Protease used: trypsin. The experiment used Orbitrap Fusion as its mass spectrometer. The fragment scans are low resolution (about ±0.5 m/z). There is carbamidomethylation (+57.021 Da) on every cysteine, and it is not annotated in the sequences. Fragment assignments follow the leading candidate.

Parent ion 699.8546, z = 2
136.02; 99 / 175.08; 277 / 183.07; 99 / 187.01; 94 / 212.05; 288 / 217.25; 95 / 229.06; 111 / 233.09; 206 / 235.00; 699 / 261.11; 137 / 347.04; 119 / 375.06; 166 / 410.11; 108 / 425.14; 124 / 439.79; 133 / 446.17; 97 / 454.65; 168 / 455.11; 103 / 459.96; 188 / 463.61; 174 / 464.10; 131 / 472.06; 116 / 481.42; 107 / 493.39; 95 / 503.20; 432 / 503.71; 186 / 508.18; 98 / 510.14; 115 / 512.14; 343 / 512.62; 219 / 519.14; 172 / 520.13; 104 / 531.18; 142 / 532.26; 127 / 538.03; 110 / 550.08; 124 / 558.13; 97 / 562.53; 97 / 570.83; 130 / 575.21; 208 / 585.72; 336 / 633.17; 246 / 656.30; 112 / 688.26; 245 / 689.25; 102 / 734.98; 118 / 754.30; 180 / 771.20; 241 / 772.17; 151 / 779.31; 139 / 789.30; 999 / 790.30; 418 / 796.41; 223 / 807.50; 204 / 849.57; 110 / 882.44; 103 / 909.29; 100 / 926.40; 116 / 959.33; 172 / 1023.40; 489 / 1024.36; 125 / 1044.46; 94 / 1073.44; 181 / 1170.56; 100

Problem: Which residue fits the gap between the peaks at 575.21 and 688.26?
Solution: The gap equals 113.05 and corresponds to leucine or isoleucine (L/I), which has a residue mass of 113.08.

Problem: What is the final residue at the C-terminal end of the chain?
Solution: R, arginine.

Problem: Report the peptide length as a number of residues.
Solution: 12 residues in total.

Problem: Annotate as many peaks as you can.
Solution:
* 175.08 = y1
* 347.04 = y3
* 446.17 = y4
* 575.21 = y5
* 688.26 = y6
* 789.30 = y7
* 926.40 = y8
* 463.61 = y8^2+
* 1023.40 = y9
* 512.14 = y9^2+
* 261.11 = b2
* 558.13 = y5-17
* 503.20 = y9-18^2+
* 455.11 = b4-18
* 233.09 = a2
* 689.25 = y6 M+1
* 790.30 = y7 M+1
* 1024.36 = y9 M+1

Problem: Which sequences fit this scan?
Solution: FIDPHTIEVGDR, probability 99%

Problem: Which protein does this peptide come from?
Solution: Glutathione reductase (Tery_4747, Q10VM1), residues 116 to 127.

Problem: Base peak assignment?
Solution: That peak, m/z 789.30, is y7: the last 7 residues (TIEVGDR), charge 1+.